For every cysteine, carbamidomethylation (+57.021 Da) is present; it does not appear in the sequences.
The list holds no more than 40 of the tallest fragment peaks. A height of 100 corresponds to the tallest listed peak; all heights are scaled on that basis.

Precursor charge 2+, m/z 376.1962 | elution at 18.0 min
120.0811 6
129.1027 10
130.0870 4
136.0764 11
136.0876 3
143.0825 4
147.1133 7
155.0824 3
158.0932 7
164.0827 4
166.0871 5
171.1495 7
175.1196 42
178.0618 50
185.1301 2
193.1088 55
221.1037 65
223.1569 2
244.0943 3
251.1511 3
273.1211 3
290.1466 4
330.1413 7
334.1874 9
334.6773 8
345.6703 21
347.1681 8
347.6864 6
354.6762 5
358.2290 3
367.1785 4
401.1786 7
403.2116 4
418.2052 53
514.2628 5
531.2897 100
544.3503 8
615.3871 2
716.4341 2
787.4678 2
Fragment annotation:
| m/z | ion |
|---|---|
| 175.1196 | y1 +R |
| 290.1466 | y2 +D |
| 347.1681 | y3 +G |
| 418.2052 | y4 +A |
| 531.2897 | y5 +L |
| 334.6773 | y6++ +H |
| 221.1037 | b2 +T[Dehydrated]H |
| 334.1874 | b3 +L |
| 158.0932 | y1-NH3 |
| 273.1211 | y2-NH3 |
| 330.1413 | y3-NH3 |
| 401.1786 | y4-NH3 |
| 514.2628 | y5-NH3 |
| 193.1088 | a2 |
| 185.1301 | internal-LA |
| 223.1569 | internal-HL-CO |
| 244.0943 | internal-AGD |
| 251.1511 | internal-HL |
Peptide candidates:
#1 T[Dehydrated]HLAGDR 0.90
Precursor mass error: +0.7 ppm | Share of listed intensity explained: 69% | Bond coverage: 6 of 6 | Source protein: Cytochrome b6-f complex iron-sulfur subunit, chloroplastic (petC, P49728) | Position in protein: 98-104 | Neutral mass: 750.378 Da | Residues the ladder does not order: none

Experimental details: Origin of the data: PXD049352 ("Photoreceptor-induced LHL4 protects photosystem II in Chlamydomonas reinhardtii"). Species of origin: Chlamydomonas reinhardtii. Digested with trypsin. Acquired on Orbitrap Exploris 480.